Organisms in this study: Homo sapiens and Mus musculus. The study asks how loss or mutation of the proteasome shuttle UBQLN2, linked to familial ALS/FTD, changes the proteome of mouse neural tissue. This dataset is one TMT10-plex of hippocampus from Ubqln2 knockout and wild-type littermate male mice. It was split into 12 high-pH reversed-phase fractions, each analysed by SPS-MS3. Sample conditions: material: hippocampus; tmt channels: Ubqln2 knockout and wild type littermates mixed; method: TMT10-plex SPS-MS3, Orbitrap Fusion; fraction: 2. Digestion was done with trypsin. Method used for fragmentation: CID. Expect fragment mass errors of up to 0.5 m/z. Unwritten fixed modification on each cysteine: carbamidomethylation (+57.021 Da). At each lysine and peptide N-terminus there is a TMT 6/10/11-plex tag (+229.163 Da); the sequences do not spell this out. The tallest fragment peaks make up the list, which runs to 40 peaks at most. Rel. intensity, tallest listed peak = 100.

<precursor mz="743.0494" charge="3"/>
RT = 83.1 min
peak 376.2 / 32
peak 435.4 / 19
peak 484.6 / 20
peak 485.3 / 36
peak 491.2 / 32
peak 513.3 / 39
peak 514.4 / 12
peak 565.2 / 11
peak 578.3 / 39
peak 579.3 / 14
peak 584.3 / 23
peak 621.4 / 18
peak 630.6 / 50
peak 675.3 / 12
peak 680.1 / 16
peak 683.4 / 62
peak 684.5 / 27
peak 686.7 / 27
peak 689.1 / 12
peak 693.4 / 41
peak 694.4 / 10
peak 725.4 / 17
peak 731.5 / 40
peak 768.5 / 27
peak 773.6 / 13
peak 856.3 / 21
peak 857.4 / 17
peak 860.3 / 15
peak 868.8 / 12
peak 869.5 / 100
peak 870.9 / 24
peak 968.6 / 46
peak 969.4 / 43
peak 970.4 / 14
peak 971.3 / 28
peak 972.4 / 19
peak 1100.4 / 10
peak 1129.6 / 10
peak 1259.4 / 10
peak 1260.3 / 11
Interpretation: ALVAVGEVCQDYDSDK
Match probability: 0.99
Other candidates: none close
Mods: only the fixed ones | Chemical formula: C90[13C]8H157N21[15N]2O33S | Calculated mass: 2226.1244 Da | Mass error: +0.9 ppm | Bonds covered: 12 of 15 | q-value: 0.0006 | Protein match: Copine-7 (Cpne7, Q0VE82) | Taxon: Mus musculus | Residues the ladder does not order: A1-V3, G6-E7
Interpreted peaks:
| m/z | ion |
|---|---|
| 376.2 | y_1 |
| 491.2 | y_2 |
| 578.3 | y_3 |
| 693.4 | y_4 |
| 856.3 | y_5 |
| 971.3 | y_6 |
| 1259.4 | y_8 |
| 630.6 | y_8²⁺ |
| 680.1 | y_9²⁺ |
| 513.3 | b_3 |
| 584.3 | b_4 |
| 683.4 | b_5 |
| 869.5 | b_7 |
| 435.4 | b_7²⁺ |
| 968.6 | b_8 |
| 565.2 | b_9²⁺ |
| 686.7 | b_11²⁺ |
| 868.8 | b_14²⁺ |
| 675.3 | y_4-H2O |
| 621.4 | y_8-H2O²⁺ |
| 485.3 | a_3 or b_8²⁺ |
| 514.4 | b_3 13C |
| 579.3 | y_3 13C |
| 684.5 | b_5 13C |
| 694.4 | y_4 13C |
| 972.4 | y_6 13C |